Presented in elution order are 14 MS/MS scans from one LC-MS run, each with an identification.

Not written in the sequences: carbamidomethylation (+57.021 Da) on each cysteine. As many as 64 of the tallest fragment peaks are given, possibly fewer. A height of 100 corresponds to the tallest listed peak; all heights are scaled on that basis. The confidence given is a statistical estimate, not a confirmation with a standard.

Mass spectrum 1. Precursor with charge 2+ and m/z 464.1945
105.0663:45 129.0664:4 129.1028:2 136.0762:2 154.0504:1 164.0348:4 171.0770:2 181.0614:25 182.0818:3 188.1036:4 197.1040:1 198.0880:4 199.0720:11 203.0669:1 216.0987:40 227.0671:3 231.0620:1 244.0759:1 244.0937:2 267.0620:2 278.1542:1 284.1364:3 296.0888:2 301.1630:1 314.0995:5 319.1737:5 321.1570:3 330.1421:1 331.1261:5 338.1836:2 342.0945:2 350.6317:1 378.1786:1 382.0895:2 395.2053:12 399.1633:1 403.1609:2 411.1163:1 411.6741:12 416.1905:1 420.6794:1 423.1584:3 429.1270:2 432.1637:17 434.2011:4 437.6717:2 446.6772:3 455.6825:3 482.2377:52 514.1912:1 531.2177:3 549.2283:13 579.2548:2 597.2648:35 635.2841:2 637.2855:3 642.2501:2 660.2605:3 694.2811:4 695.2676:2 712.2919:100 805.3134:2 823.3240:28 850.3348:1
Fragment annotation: Y immonium (136.08); y1 (182.08); a2 (188.10); b2-H2O (198.09); b2-NH3 (199.07); internal DS (203.07); b2 (216.10); internal DD (231.06); internal QD (244.09); internal SGR (301.16); b3-NH3 (314.10); y2-NH3 (321.16); b3 (331.13); y2 (338.18); y3-NH3 (378.18); y3 (395.21); y7-H2O^2+ (411.67); internal DSGR (416.19); y7^2+ (420.68); b4-NH3 (429.13); p-NH3^2+ (455.68); y4 (482.24); y5-H2O (579.25); y5 (597.26); y6-H2O (694.28); y6-NH3 (695.27); y6 (712.29); y7-NH3 (823.32)
Likeliest peptide: SQDDSGRY
Assignment confidence: 0.99
Formula: C36H54N12O17

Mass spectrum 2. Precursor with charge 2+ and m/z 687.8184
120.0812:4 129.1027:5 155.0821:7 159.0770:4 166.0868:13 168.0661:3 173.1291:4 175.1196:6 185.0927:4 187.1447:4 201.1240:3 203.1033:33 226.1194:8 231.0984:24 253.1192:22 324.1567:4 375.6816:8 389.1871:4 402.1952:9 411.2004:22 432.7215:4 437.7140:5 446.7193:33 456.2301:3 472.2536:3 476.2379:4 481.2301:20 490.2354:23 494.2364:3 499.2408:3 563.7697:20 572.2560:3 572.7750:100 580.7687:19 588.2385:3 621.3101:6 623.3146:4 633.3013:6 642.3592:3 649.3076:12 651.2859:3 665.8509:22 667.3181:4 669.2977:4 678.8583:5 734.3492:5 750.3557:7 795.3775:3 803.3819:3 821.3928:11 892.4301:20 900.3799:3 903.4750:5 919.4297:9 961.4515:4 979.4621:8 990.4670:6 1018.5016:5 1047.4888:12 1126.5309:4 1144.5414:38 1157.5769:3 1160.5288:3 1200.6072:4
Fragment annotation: F immonium (120.08); internal PG (155.08); internal AS (159.08); y1 (166.09); a2 (203.10); internal PGA (226.12); b2 (231.10); y2 (253.12); y3 (324.16); internal THTA (411.20); y12-H2O^2+ (563.77); y12^2+ (572.78); y6 (633.30); y7 (734.35); y9 (919.43); y10 (990.47); y11 (1047.49); y12-H2O (1126.53); y12 (1144.54)
Likeliest peptide: TEPGAGQTHTAASF
Assignment confidence: 0.99
Formula: C58H87N17O22

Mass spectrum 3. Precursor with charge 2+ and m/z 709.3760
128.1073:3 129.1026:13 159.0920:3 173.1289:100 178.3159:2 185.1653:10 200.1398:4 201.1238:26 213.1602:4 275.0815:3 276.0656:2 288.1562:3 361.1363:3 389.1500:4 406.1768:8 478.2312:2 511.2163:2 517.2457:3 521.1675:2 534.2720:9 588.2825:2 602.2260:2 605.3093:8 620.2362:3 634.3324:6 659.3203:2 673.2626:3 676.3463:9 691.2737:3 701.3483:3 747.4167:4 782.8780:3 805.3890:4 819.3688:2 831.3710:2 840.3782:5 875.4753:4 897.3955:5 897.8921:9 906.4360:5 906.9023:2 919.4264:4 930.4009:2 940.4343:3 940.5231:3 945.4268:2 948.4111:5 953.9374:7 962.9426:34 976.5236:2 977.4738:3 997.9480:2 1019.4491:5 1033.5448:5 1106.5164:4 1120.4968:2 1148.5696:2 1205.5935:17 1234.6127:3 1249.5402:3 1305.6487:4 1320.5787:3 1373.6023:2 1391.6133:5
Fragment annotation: a2 (185.17); b2 (213.16); y4 (478.23); y5 (634.33); y6 (747.42); y7 (875.48); b9 (940.52); y8 (976.52); y9 (1033.54); y10 (1148.57); y11 (1205.59)
Likeliest peptide: VLGDGTQIRPSQF
Assignment confidence: 0.90
Formula: C62H100N18O20
Looks chimeric with: TVSGTDCVAKEATEAAKCNL (3+, m/z 709.00): b2 (201.12); b3 (288.16); y3 (406.18); y4 (534.27); y5 (605.31); y6 (676.35); y7 (805.39); y8 (906.44); y9 (977.47); y10 (1106.52); y11 (1234.61); y12 (1305.65)

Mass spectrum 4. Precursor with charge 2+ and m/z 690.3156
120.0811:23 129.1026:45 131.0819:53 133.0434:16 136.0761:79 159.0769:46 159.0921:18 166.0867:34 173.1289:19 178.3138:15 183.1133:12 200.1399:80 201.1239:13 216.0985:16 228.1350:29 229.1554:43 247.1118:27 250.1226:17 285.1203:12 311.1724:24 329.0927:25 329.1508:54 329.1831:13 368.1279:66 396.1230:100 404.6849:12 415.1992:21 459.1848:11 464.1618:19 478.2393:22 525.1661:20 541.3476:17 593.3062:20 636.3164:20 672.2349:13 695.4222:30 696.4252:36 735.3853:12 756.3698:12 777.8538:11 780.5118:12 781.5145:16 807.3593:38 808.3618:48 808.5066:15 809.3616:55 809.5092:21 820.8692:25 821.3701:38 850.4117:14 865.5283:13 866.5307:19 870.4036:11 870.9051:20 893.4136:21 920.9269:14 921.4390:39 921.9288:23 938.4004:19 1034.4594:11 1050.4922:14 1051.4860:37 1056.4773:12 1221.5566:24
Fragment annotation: F immonium (120.08); a2 (131.08); Y immonium (136.08); b2 (159.08); y1 (166.09); b3 (216.10); y2 (329.15); b5 (459.18); y5 (636.32); y6 (735.39); y7 (850.41); b10 (938.40); b11-NH3 (1034.46); y9 (1050.49); b11 (1051.49); y11 (1221.56)
Likeliest peptide: SAGNEADVHGIYF
Assignment confidence: 0.99
Formula: C61H86N16O21

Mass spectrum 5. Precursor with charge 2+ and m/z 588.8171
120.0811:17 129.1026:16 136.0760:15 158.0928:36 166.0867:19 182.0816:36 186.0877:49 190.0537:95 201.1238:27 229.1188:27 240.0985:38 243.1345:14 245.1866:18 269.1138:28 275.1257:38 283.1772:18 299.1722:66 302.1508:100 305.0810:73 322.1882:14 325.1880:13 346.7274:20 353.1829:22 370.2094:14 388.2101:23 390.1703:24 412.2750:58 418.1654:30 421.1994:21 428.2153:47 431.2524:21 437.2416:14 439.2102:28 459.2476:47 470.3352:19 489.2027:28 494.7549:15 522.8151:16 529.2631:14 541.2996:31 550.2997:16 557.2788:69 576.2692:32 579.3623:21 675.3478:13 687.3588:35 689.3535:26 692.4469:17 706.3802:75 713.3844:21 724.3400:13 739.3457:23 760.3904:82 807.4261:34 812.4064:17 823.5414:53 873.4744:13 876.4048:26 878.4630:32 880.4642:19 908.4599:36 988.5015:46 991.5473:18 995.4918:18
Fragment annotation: F immonium (120.08); a2 (158.09); y1 (166.09); b2 (186.09); b3 (299.17); b4-NH3 (353.18); b4 (370.21); internal PSDK (428.22); internal PSDKL (541.30); b6-H2O (550.30); y6-NH3 (689.35); y6 (706.38); y7 (807.43); y8 (878.46); y9 (991.55)
Likeliest peptide: NALATPSDKLF
Assignment confidence: 0.99
Formula: C53H85N13O17

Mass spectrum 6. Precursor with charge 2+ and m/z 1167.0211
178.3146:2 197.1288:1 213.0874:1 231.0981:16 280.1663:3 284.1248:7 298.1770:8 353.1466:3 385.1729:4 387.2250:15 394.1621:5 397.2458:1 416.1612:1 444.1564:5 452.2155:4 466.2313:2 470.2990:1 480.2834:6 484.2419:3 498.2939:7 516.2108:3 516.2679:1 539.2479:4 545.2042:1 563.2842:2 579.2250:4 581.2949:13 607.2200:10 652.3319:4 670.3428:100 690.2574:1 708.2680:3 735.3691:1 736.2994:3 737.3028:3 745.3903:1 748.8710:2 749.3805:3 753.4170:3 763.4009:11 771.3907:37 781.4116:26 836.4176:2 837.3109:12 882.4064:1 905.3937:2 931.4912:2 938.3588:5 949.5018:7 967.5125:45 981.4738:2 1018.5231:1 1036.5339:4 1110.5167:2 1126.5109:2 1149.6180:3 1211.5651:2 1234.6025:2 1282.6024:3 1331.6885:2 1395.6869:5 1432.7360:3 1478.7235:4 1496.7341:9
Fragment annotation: y2-H2O (213.09); y2 (231.10); y3 (394.16); y5-H2O (607.22); b7 (735.37); b14^2+ (748.87); y7 (837.31); b8 (882.41); y8 (938.36); b9 (981.47); b10 (1110.52); b11 (1211.57); b12 (1282.60); b13-CH4SO (1331.69); b13 (1395.69); b14-CH4SO (1432.74); b14-H2O (1478.72); b14 (1496.73)
Likeliest peptide: VYGGETKM(ox)VETALTPDACYPD
Assignment confidence: 0.99
Formula: C100H153N23O37S2

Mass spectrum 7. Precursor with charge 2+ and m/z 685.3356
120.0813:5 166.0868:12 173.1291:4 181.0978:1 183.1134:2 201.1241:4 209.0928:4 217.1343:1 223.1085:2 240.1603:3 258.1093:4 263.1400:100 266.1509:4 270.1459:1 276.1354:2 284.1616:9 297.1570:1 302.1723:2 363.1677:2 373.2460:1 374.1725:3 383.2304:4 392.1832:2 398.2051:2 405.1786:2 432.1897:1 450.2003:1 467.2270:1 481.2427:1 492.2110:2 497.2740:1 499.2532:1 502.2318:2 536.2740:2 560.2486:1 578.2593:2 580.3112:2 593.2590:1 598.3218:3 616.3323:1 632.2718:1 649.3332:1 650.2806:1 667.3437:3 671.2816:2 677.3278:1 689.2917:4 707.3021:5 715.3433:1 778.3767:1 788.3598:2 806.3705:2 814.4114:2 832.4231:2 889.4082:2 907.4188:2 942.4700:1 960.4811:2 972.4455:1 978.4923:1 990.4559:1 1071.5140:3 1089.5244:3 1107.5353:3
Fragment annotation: F immonium (120.08); y1 (166.09); a2 (173.13); b2-H2O (183.11); b2 (201.12); internal QE (258.11); y2 (263.14); internal FQ (276.14); b3-H2O (284.16); b3 (302.17); internal SFQ (363.17); y3-H2O (374.17); b4-H2O (383.23); y3 (392.18); internal FQE (405.18); internal SFQE (492.21); b6-H2O (497.27); y4-H2O (502.23); b7-H2O (598.32); b7 (616.33); y5-NH3 (650.28); b9-H2O (832.42); b10-H2O (960.48); b10 (978.49); b11-H2O (1089.52); b11 (1107.54)
Likeliest peptide: VTTVGGTSFQEPF
Assignment confidence: 0.99
Formula: C62H92N14O21

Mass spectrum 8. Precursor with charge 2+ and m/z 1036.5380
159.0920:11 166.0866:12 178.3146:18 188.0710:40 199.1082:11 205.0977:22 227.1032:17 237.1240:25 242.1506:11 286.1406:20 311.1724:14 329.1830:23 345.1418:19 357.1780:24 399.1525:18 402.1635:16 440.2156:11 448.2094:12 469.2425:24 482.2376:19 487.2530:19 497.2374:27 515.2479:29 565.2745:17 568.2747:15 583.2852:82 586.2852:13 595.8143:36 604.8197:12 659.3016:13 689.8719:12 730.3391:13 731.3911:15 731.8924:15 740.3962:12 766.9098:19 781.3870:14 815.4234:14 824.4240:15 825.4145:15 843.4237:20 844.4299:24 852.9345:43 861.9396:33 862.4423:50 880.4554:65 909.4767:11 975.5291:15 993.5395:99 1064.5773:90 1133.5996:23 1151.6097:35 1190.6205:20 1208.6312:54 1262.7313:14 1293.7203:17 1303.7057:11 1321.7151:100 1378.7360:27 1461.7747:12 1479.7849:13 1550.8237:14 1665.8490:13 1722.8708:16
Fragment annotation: y1 (166.09); internal TP (199.11); y2 (237.12); internal GIA (242.15); internal DGI (286.14); internal IASG (329.18); internal GTAD (345.14); internal ADGI (357.18); b5 (482.24); b6-H2O (565.27); b6 (583.29); b13-H2O^2+ (595.81); b13^2+ (604.82); b15^2+ (689.87); b16-H2O^2+ (731.39); b16-H2O^2+ 13C (731.89); b16^2+ (740.40); b17-H2O^2+ (766.91); b8 (781.39); b18-H2O^2+ (824.42); b19-H2O^2+ (852.93); b19^2+ (861.94); b9-H2O (862.44); b9 (880.46); b20-H2O^2+ (909.48); b10-H2O (975.53); b10 (993.54); b11 (1064.58); b12-H2O (1133.60); b12 (1151.61); b13-H2O (1190.62); b13 (1208.63); a14 (1293.72); b14-H2O (1303.71); b14 (1321.72); b15 (1378.74); b16-H2O (1461.77); b16 (1479.78); b17 (1550.82); b18 (1665.85); b19 (1722.87)
Likeliest peptide: SSGIHTPTVIASGIGTADGIAF
Assignment confidence: 0.99
Formula: C91H146N24O31

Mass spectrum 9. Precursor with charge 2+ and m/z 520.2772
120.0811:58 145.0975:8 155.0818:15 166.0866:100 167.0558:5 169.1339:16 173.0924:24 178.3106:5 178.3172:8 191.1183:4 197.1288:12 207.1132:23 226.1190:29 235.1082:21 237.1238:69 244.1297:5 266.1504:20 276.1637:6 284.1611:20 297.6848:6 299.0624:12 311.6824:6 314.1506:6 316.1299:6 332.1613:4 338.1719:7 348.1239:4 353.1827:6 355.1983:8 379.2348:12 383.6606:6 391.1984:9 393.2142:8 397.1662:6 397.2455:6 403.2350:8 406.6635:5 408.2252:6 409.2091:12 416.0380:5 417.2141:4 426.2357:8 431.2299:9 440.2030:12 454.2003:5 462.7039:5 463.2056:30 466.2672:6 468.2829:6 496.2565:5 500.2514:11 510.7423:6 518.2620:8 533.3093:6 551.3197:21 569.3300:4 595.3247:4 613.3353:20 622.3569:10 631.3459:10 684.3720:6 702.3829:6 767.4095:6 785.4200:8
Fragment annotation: F immonium (120.08); internal AT-CO (145.10); internal AT-H2O (155.08); y1 (166.09); internal PV-CO (169.13); internal AT (173.09); internal PV (197.13); a2 (207.11); internal ATA-H2O (226.12); b2 (235.11); y2 (237.12); internal ATA (244.13); internal SPV-H2O (266.15); internal SPV (284.16); b3-H2O (314.15); b3 (332.16); y3 (338.17); y4-H2O (391.20); internal PVSI (397.25); a4 (403.24); y4 (409.21); b4 (431.23); internal PVSIA (468.28); b5-H2O (500.25); b5 (518.26); internal PVSIAT (569.33); b6-H2O (613.34); b6 (631.35); b7-H2O (684.37); b7 (702.38); b8-H2O (785.42)
Likeliest peptide: FSPVSIATAF
Assignment confidence: 0.99
Formula: C50H74N10O14

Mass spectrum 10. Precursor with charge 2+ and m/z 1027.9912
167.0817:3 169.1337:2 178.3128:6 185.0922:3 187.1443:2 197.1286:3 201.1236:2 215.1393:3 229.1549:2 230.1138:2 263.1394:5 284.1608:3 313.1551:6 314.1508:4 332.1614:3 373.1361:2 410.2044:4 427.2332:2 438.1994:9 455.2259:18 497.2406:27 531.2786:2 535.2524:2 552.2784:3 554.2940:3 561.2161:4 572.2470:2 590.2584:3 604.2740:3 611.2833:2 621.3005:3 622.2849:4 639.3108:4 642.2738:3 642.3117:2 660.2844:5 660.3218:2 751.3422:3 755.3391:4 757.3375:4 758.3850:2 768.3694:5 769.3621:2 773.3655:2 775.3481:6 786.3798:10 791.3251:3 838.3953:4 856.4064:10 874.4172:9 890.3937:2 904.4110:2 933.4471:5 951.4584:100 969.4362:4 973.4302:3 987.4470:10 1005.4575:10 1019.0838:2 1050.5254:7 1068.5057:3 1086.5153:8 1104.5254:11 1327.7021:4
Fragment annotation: internal PS-H2O (167.08); internal PS (185.09); a2 (187.14); b2-H2O (197.13); internal LS (201.12); b2 (215.14); internal TQ (230.11); b3-H2O (284.16); y2 (313.16); internal PSF-H2O (314.15); internal PSF (332.16); internal QED (373.14); internal PVSGN (455.23); y4 (497.24); b5 (531.28); internal PVSGNP (552.28); y5 (611.28); b6-H2O (642.31); b6 (660.32); y7 (755.34); b7-H2O (757.34); b7 (775.35); b8-H2O (856.41); b8 (874.42); y9-H2O (933.45); y9 (951.46); b9-H2O (987.45); b9 (1005.46); y10 (1050.53); b10-H2O (1086.52); b10 (1104.53)
Likeliest peptide: TLSTQEDVMVPVSGNPSFF
Assignment confidence: 0.99
Formula: C91H139N21O31S

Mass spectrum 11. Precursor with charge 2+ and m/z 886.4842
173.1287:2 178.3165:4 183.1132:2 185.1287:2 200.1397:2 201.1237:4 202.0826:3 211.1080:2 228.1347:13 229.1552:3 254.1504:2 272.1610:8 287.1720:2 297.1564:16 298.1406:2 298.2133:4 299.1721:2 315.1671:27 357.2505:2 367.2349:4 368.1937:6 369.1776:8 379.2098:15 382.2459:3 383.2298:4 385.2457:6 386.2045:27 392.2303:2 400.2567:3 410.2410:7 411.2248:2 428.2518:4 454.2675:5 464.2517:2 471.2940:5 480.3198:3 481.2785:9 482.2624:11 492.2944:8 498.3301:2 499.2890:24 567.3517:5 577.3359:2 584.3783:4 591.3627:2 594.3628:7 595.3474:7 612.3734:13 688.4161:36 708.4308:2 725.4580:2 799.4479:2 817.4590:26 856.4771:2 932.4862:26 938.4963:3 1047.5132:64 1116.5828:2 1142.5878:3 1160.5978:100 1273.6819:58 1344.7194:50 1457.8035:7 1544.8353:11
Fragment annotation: internal SL-CO (173.13); internal SL-H2O (183.11); internal LA (185.13); a2 (200.14); internal SL (201.12); internal NS (202.08); b2-NH3 (211.11); b2 (228.13); internal SLA-H2O (254.15); internal SLA (272.16); a3 (287.17); b3-H2O (297.16); b3-NH3 (298.14); internal LAI (298.21); b3 (315.17); y3 (379.21); internal SLAI (385.25); internal NSLA (386.20); a4 (400.26); b4-H2O (410.24); b4-NH3 (411.22); b4 (428.25); a5 (471.29); b5-H2O (481.28); b5-NH3 (482.26); y4 (492.29); b5 (499.29); a6 (584.38); y5 (591.36); b6-H2O (594.36); b6-NH3 (595.35); b6 (612.37); y6 (688.42); b7-NH3 (708.43); b7 (725.46); y7-H2O (799.45); y7 (817.46); y8 (932.49); y9 (1047.51); y10-H2O (1142.59); y10 (1160.60); y11 (1273.68); y12 (1344.72); y13 (1457.80); y14 (1544.84)
Likeliest peptide: INSLAILDDEPVIRGF
Assignment confidence: 0.98
Formula: C80H130N20O25

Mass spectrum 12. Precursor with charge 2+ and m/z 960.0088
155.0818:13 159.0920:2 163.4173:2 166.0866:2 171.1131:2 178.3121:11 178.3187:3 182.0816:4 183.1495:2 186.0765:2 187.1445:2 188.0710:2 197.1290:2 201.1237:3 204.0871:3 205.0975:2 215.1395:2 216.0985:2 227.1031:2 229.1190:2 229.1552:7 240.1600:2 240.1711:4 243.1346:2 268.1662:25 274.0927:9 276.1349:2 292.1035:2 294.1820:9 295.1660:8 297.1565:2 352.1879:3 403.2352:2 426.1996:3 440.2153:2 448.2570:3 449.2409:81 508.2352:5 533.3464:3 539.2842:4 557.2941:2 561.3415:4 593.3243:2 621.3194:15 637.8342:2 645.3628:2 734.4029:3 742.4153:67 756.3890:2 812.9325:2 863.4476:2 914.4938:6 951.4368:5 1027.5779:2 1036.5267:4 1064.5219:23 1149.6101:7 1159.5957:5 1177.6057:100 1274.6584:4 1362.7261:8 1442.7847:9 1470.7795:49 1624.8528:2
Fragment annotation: internal PG (155.08); internal GL (171.11); y1 (182.08); internal PV (197.13); internal TV (201.12); internal EL-CO (215.14); b3 (216.10); internal VE (229.12); internal EL (243.13); internal PGL (268.17); internal PPV (294.18); y2 (295.17); b4-H2O (297.16); y3 (352.19); b5-H2O (426.20); internal PPVPG (448.26); y4 (449.24); internal LPCH (508.24); b6-H2O (539.28); b6 (557.29); internal PPVPGL (561.34); internal PCHLL (621.32); b12^2+ (637.83); y6 (645.36); y7 (742.42); b16^2+ (812.93); b9 (951.44); a10 (1036.53); b10 (1064.52); a11 (1149.61); b11-H2O (1159.60); b11 (1177.61); b12 (1274.66); y12 (1362.73); a14 (1442.78); b14 (1470.78); b16 (1624.85)
Likeliest peptide: GGTVELPCHLLPPVPGLY
Assignment confidence: 0.99
Formula: C89H139N21O24S

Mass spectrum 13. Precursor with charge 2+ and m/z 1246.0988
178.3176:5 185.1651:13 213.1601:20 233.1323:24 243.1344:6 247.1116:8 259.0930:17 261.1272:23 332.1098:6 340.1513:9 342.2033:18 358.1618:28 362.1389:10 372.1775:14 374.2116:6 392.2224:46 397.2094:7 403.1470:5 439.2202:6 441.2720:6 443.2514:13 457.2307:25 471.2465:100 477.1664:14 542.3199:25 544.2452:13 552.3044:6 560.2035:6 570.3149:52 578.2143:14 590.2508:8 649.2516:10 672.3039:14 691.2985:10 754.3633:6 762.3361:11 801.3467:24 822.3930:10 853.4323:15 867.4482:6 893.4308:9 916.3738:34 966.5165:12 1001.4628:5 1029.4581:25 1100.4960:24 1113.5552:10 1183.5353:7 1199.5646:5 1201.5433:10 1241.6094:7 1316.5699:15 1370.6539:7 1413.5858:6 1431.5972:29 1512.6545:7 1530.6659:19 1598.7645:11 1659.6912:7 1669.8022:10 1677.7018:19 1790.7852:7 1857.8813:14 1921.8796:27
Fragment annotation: a2 (185.17); b2 (213.16); internal TDD (332.11); internal EEV-H2O (340.15); b3 (342.20); internal EEV (358.16); internal DVM(ox) (362.14); internal IEE (372.18); y3-H2O (374.21); y3 (392.22); internal PGEL (397.21); internal ATDD (403.15); a4 (443.25); b4 (471.25); internal DDVM(ox) (477.17); a5 (542.32); internal PGELM(ox) (544.25); b5-H2O (552.30); b5 (570.31); internal PGELM(ox)Q (672.30); y7 (822.39); b8 (853.43); y8 (893.43); b9 (966.52); b10 (1113.56); b11 (1241.61); b12 (1370.65); b14 (1598.76); b15 (1669.80); y17-CH4SO (1857.88); y17 (1921.88)
Likeliest peptide: VIEEVPGELM(ox)QEDLATDDVM(ox)LL
Assignment confidence: 0.99
Formula: C106H175N23O41S2

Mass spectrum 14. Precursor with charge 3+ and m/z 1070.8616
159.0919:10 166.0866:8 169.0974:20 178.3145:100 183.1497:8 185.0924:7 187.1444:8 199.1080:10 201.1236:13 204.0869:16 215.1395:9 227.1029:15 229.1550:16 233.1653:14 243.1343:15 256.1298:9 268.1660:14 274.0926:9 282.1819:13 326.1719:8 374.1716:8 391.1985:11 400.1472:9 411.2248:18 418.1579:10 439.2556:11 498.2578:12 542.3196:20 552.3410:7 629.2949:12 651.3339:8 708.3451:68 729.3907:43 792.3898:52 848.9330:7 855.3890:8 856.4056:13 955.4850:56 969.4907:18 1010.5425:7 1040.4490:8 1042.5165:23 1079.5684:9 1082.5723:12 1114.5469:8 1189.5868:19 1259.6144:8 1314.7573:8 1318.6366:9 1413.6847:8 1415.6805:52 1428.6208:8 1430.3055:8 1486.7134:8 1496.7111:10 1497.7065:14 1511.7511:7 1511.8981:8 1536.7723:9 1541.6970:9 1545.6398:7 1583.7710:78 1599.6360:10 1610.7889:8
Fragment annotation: internal AP (169.10); internal SP (185.09); internal TL-CO (187.14); internal PE-CO (199.11); internal LS (201.12); internal TL (215.14); internal PE (227.10); internal EL (243.13); internal SAP (256.13); internal APV (268.17); internal LPA (282.18); internal PVE (326.17); internal PEF (374.17); b5-H2O (400.15); b5 (418.16); internal PVEL (439.26); internal PVELI (552.34); internal PAPEFS (629.29); y13^2+ (708.35); y7 (729.39); y15^2+ (792.39); y16^2+ (848.93); b9 (856.41); y9 (955.49); b10 (969.49); y10 (1042.52); b11 (1082.57); y11 (1189.59); y12 (1318.64); b14 (1413.68); y13 (1415.68); y14 (1486.71); b15-H2O (1496.71); b15-H2O 13C (1497.71); y15 (1583.77)
Likeliest peptide: SGDSAPVELILSDETLPAPEFSPEPESGRAL
Assignment confidence: 0.90
Formula: C140H220N34O52

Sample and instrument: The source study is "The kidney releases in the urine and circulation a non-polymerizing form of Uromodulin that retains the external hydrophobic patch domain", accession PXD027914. Organism: Homo sapiens. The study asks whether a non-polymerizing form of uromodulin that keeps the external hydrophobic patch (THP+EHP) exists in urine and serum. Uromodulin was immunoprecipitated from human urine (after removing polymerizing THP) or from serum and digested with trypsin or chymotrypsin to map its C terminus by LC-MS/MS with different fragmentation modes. Recorded for this sample: method: Orbitrap Fusion Lumos, chymotrypsin digest, EThcD. Cleaved with chymotrypsin. Fragmentation was carried out by HCD.